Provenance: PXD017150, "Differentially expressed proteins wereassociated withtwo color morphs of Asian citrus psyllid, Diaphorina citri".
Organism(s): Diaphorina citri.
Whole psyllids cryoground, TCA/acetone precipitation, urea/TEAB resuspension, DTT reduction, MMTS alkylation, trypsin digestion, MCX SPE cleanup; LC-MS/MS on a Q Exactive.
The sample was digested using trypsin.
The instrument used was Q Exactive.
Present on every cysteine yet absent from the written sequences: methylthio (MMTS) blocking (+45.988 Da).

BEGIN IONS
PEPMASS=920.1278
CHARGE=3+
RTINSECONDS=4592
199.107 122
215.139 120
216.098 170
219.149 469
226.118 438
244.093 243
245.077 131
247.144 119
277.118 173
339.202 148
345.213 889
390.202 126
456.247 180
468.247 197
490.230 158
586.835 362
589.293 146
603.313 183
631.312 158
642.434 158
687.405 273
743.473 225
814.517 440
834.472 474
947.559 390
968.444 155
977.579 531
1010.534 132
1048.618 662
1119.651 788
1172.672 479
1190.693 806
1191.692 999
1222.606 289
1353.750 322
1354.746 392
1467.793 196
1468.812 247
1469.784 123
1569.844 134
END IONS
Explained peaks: 345.21 (y3); 687.41 (y6); 834.47 (y7); 947.56 (y8); 1172.67 (y10); 586.84 (y10++); 247.14 (b2); 490.23 (b5); 589.29 (b6); 968.44 (b9); 456.25 (y4-NH3); 219.15 (a2); 244.09 (internal-N(+0.98)GA); 339.20 (internal-PQL)
Top candidate: FVN(+0.98)GAVDTYFIDENPQLFTLQPTK
Confidence: 85%
Intensity explained: 35%
Backbone bonds with an ion: 9 of 23
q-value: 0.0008
Taxon: Diaphorina citri
Order not shown by the fragments: F1-V2, N3-A5, D7-Y9, F10-N14, P15-Q16, T19-Q21, P22-K24